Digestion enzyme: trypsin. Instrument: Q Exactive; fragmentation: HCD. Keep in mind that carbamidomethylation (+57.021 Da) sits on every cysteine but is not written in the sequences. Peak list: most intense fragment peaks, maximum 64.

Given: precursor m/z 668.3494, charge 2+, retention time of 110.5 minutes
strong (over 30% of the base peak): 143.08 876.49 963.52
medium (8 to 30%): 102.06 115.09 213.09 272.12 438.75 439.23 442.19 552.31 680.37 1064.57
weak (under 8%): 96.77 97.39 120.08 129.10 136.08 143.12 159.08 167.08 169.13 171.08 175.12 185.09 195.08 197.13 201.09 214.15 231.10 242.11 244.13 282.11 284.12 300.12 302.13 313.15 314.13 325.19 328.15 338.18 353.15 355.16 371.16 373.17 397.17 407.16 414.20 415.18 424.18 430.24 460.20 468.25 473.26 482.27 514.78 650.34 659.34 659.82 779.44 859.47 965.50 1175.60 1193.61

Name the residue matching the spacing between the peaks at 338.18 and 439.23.
The difference is 101.05, which corresponds to threonine (T), residue mass 101.05.

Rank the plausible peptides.
#1 AAETSPVQLTYR - confident, 99%

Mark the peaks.
- Imm-E, 102.06
- a2, 115.09
- Imm-Y, 136.08
- b2, 143.08
- internal-SP-H2O, 167.08
- internal-PV-CO, 169.13
- y1, 175.12
- internal-SP, 185.09
- internal-PV, 197.13
- internal-AE, 201.09
- internal-ET-H2O, 213.09
- internal-ET, 231.10
- a3, 244.13
- b3, 272.12
- internal-AET-H2O, 284.12
- internal-AET, 302.13
- internal-PVQ, 325.19
- y2, 338.18
- b4-H2O, 355.16
- b4, 373.17
- internal-ETSP, 415.18
- y7-NH3++, 430.24
- y7++, 438.75
- y3, 439.23
- b5-H2O, 442.19
- b5, 460.20
- y8-H2O++, 473.26
- y8++, 482.27
- y4, 552.31
- p-H2O++, 659.34
- y5, 680.37
- y6, 779.44
- y7-NH3, 859.47
- y7, 876.49
- y8, 963.52
- y9, 1064.57
- y10-H2O, 1175.60
- y10, 1193.61